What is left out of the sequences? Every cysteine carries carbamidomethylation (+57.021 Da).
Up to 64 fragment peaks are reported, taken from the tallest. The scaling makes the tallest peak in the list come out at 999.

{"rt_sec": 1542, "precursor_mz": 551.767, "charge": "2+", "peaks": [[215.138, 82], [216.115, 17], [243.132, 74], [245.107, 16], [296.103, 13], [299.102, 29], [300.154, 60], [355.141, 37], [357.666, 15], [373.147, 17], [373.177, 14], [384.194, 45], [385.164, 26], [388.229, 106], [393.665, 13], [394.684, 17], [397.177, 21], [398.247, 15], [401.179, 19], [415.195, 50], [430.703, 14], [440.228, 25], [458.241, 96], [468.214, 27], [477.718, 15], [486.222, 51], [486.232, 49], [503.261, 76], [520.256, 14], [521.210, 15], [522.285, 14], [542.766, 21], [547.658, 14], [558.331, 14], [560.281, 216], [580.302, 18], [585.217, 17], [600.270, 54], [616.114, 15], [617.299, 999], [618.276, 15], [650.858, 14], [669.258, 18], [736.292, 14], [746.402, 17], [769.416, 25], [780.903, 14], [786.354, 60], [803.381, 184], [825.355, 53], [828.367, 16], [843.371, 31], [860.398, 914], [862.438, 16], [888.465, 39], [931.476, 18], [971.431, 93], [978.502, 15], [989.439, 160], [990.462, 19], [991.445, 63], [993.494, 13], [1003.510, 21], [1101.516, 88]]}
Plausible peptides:
  IEGWGGDNVR: 99%
Mods: none
Formula: C47H71N15O16
Bond coverage: 7 of 9
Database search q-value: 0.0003
Source protein: Outer membrane protein assembly factor BamA (bamA, A0A0H3C9L0)
Protein's organism: Caulobacter vibrioides
Specificity: one end was not made by the enzyme
Labelled peaks:
  617.299 y6
  860.398 y8
  560.281 y5
  803.381 y7
  989.439 y9
  388.229 y3
  458.241 a4
  971.431 y9-H2O
  215.138 a2
  503.261 y4
  243.132 b2
  786.354 y7-NH3
  300.154 b3
  600.270 b6
  486.222 y9-H2O²⁺
  486.232 b4
  355.141 int. EGW-H2O
  843.371 y8-NH3
  542.766 precursor-H2O²⁺
  373.147 int. EGW
  430.703 y8²⁺

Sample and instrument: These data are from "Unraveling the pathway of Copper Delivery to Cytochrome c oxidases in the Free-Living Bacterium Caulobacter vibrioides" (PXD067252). The sample is from Caulobacter vibrioides NA1000. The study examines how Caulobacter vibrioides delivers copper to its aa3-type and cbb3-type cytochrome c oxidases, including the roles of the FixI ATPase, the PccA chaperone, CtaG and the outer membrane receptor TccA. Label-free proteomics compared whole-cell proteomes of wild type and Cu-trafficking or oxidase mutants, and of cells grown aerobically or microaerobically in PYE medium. Cleaved with trypsin. The mass spectrometer used for acquisition was timsTOF Pro.